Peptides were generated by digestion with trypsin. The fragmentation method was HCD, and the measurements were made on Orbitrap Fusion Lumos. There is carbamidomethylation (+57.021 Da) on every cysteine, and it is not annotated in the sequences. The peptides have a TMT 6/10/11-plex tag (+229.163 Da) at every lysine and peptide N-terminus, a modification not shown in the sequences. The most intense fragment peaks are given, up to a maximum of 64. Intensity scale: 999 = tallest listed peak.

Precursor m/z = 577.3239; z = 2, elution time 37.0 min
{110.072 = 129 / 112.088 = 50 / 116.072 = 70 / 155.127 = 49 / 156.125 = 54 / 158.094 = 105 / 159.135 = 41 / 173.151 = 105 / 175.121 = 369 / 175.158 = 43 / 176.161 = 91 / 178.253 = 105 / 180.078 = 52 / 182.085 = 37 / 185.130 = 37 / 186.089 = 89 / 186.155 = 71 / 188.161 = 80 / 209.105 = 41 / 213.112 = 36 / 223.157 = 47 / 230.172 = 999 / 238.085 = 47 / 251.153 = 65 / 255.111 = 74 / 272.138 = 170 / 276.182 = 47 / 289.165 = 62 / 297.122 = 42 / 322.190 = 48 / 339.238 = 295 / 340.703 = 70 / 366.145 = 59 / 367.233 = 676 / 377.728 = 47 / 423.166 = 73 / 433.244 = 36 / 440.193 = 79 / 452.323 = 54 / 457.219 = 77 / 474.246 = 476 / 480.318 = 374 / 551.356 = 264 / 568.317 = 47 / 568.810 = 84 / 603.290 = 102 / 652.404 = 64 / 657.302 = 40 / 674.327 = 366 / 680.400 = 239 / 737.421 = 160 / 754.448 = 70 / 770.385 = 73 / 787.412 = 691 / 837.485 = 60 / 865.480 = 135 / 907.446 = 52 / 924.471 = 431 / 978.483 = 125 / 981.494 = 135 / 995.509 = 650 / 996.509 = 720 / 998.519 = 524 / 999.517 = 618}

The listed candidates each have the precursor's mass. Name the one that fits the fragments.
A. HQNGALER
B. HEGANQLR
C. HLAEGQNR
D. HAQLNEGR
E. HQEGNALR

Chosen: C (HLAEGQNR). Number of matched b and y ions: 3 for A, 3 for B, 14 for C, 3 for D and 3 for E.

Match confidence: very strong, 99%
Fragment matches: 175.121 y1; 289.165 y2; 474.246 y4; 603.290 y5; 674.327 y6; 787.412 y7; 367.233 b1; 480.318 b2; 551.356 b3; 680.400 b4; 340.703 b4²⁺; 737.421 b5; 865.480 b6; 433.244 b6²⁺; 158.094 y1-NH3; 272.138 y2-NH3; 457.219 y4-NH3; 657.302 y6-NH3; 770.385 y7-NH3; 339.238 a1; 452.323 a2; 652.404 a4; 837.485 a6; 568.317 p-H2O²⁺; 568.810 p-NH3²⁺; 185.130 internal-LA; 186.089 internal-GQ; 110.072 imm. H; 112.088 imm. R-NH3; 230.172 cleaved tag